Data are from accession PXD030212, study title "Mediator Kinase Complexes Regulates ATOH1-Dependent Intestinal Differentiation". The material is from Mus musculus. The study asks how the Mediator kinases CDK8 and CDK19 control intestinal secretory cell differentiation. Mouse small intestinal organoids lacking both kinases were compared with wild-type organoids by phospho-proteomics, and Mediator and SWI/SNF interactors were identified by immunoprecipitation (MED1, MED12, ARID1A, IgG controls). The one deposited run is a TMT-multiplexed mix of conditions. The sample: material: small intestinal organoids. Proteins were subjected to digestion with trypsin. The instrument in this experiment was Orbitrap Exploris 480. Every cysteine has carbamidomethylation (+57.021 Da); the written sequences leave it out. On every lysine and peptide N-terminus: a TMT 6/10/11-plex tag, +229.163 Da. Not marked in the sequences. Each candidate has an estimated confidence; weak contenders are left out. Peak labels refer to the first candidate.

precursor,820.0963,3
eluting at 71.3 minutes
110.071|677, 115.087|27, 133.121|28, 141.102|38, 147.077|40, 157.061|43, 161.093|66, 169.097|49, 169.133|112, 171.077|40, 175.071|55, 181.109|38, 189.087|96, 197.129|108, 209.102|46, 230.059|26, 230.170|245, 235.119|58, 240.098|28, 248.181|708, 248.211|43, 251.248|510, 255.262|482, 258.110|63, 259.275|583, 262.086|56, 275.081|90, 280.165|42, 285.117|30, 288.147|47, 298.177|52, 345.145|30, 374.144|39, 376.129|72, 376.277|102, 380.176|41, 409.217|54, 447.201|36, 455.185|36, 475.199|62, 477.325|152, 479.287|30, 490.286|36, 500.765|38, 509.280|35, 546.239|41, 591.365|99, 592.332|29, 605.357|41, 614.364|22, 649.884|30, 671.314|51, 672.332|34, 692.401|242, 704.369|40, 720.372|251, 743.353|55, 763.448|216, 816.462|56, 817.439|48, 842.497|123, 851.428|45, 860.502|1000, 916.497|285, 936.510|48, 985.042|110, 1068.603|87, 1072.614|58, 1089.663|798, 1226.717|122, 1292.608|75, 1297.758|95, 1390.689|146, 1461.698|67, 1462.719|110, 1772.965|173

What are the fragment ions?
376.277 y1 +K; 477.325 y2 +T; 591.365 y3 +N; 692.401 y4 +T; 763.448 y5 +A; 860.502 y6 +P; 1068.603 y8 +AH; 720.372 b5; 817.439 b6 +P; 916.497 b7 +V; 1390.689 b11; 1461.698 b12 +A; 842.497 y6-H2O; 490.286 y7-H2O²⁺; 280.165 internal-PVT-H2O; 298.177 internal-PVT; 376.129 internal-TCN; 475.199 internal-VTCN; 671.314 internal-PVTCNV; 110.071 imm H; 230.170 whole tag

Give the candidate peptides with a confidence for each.
1. TSSSQPVTCNVAHPATNTK - 0.99

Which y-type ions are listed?
y1, y2, y3, y4, y5, y6 and y8.

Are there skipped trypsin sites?
No missed cleavages.

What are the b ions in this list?
b5, b6, b7, b11 and b12.

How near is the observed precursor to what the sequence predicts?
The calculated m/z comes out at 820.0969, for an error of -0.7 ppm.